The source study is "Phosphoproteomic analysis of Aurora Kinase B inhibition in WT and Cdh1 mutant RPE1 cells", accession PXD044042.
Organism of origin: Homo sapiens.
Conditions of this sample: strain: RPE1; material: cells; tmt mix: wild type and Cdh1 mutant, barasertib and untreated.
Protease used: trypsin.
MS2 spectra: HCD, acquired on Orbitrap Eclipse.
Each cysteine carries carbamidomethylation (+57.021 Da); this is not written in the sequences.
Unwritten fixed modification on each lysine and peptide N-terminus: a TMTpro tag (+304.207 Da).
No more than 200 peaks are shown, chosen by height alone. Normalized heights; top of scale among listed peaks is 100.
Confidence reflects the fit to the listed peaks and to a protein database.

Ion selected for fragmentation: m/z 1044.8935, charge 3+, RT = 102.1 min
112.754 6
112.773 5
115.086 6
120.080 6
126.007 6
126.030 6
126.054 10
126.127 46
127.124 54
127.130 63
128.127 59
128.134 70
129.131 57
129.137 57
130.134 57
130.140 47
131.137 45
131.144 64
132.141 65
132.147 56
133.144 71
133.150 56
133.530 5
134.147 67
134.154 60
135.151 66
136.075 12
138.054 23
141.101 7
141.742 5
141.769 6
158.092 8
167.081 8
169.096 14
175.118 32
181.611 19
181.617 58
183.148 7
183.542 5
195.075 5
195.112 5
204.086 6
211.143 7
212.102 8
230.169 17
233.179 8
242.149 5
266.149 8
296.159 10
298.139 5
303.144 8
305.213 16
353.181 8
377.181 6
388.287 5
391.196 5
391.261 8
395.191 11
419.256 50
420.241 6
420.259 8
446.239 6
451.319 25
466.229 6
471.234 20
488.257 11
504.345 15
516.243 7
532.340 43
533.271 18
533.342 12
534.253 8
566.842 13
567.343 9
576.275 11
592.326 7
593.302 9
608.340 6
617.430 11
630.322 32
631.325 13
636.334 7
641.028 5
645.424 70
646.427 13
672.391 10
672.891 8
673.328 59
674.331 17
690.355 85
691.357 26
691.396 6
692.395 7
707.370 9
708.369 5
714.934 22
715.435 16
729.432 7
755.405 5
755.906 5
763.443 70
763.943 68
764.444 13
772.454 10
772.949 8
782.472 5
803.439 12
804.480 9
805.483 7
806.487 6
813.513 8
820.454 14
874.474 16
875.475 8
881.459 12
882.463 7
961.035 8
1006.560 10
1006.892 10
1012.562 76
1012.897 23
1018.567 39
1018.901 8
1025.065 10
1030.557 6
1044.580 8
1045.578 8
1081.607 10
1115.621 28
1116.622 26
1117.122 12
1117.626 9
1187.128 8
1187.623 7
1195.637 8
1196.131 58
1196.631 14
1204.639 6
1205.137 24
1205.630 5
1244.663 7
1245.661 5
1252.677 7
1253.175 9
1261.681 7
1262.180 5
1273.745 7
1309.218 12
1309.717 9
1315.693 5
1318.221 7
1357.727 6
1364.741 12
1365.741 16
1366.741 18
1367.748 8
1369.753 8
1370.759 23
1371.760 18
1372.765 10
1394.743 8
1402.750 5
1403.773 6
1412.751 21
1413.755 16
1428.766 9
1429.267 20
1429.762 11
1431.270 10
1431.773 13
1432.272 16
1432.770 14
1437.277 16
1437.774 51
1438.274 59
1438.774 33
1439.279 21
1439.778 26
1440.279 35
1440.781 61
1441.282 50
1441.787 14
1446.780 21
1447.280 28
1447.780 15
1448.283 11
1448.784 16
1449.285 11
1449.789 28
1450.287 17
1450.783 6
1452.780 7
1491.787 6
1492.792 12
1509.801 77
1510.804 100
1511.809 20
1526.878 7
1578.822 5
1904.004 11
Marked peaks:
126.127,tag reporter
127.124,tag reporter
127.130,tag reporter
128.127,tag reporter
128.134,tag reporter
129.131,tag reporter
129.137,tag reporter
130.134,tag reporter
130.140,tag reporter
131.137,tag reporter
131.144,tag reporter
132.141,tag reporter
132.147,tag reporter
133.144,tag reporter
133.150,tag reporter
134.147,tag reporter
134.154,tag reporter
135.151,tag reporter
136.075,immonium Y
158.092,y1-NH3
175.118,y1
242.149,int AGL
266.149,int PPA
296.159,int PPT
298.139,int PAE
305.213,whole tag
353.181,int PPTG
391.261,a1
395.191,int PPAE
419.256,b1
420.259,b1 iso1
466.229,int PPAEA
504.345,a2
516.243,int PPTGY
532.340,b2
533.342,b2 iso1
566.842,b7^2+
567.343,b7^2+ iso1
576.275,y5-NH3
593.302,y5
617.430,a3
645.424,b3
646.427,b3 iso1
672.391,b9^2+
672.891,b9^2+ iso1
673.328,y6-NH3
674.331,y6-NH3 iso1
690.355,y6
691.357,y6 iso1
755.405,y15^2+
755.906,y15^2+ iso1
763.443,b11-H3PO4^2+
763.943,b11-H3PO4^2+ iso1
764.444,b11-H3PO4^2+ iso2
803.439,y7
813.513,b5
874.474,y8
875.475,y8 iso1
1115.621,y11
1116.622,y11 iso1
1117.626,y11 iso2
1195.637,y23-H3PO4^2+
1244.663,y12
1245.661,y12 iso1
1261.681,b21-H2O^2+
1262.180,b21-H2O^2+ iso1
1315.693,y13
1394.743,y14-H2O
1412.751,y14
1413.755,y14 iso1
1491.787,y15-H2O
1509.801,y15
1510.804,y15 iso1
1511.809,y15 iso2
1578.822,y16-H3PO4
Proposed peptides:
1. NLLPAYRPNLS[Phospho]PPAEAGLALPPTGYR: confident
Modifications: phosphorylation on S11
Calculated monoisotopic mass: 3131.6494 Da
Backbone bonds with an ion: 16 of 25
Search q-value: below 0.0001
Protein match: Zinc finger protein 687 (ZNF687, Q8N1G0)
Position in protein: 509-534
Protein's organism: Homo sapiens
Precursor neutral mass: 3131.659 Da